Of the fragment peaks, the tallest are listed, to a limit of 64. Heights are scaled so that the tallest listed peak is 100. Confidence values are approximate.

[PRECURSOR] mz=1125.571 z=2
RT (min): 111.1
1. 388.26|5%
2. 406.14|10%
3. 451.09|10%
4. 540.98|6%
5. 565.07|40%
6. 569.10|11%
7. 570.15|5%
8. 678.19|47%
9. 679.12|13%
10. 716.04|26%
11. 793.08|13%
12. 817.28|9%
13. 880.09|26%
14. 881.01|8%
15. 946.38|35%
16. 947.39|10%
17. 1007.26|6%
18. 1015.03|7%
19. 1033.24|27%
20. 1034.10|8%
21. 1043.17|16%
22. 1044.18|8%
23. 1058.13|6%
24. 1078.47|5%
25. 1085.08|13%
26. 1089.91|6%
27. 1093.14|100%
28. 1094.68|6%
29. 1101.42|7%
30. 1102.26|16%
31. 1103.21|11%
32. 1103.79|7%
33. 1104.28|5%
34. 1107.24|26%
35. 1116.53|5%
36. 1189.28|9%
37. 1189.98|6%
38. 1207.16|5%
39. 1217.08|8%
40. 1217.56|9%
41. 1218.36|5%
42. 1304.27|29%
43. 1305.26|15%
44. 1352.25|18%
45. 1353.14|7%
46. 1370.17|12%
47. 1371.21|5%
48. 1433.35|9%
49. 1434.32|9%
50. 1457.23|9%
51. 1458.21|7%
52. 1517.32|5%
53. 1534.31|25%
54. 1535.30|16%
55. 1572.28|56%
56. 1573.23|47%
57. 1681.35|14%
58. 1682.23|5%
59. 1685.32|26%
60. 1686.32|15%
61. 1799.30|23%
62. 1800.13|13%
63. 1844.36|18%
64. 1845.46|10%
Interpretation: [TMTpro]-TYFTESSSYSDINK[TMTpro] [0.99]
Formula: C88[13C]14H154N18[15N]4O34
Backbone bonds with an ion: 12 of 13
Residues the ladder does not order: none
Peak assignments: 406.14: b1, 451.09: y1, 540.98: a2, 565.07: y2, 569.10: b2, 570.15: b2 13C, 678.19: y3, 679.12: y3 13C, 716.04: b3, 793.08: y4, 817.28: b4, 880.09: y5, 881.01: y5 13C, 946.38: b5, 947.39: b5 13C, 1015.03: b6-H2O, 1033.24: b6, 1034.10: b6 13C, 1043.17: y6, 1044.18: y6 13C, 1102.26: b7-H2O, 1103.21: b7-H2O 13C, 1189.28: b8-H2O, 1207.16: b8, 1304.27: y9, 1305.26: y9 13C, 1352.25: b9-H2O, 1353.14: b9-H2O 13C, 1370.17: b9, 1371.21: b9 13C, 1433.35: y10, 1434.32: y10 13C, 1457.23: b10, 1458.21: b10 13C, 1517.32: y11-NH3, 1534.31: y11, 1535.30: y11 13C, 1572.28: b11, 1573.23: b11 13C, 1681.35: y12, 1682.23: y12 13C, 1685.32: b12, 1686.32: b12 13C

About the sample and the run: The sample was sourced from Bacillus phage SPO1. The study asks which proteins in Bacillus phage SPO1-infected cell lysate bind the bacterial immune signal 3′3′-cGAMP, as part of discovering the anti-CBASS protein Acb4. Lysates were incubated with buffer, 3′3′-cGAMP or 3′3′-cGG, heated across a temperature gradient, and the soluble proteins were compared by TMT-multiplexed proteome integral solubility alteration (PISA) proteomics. The sample: material: phage-infected cell lysate; extract: soluble protein after heat treatment (PISA); multiplexed conditions: buffer control, 3′3′-cGAMP 200 µM, 3′3′-cGG 200 µM; heat gradient 48–58 °C. Digestion of the proteins employed trypsin. Instrument = Orbitrap Eclipse; fragmentation = CID. MS2 resolution: low (0.5 m/z tolerance).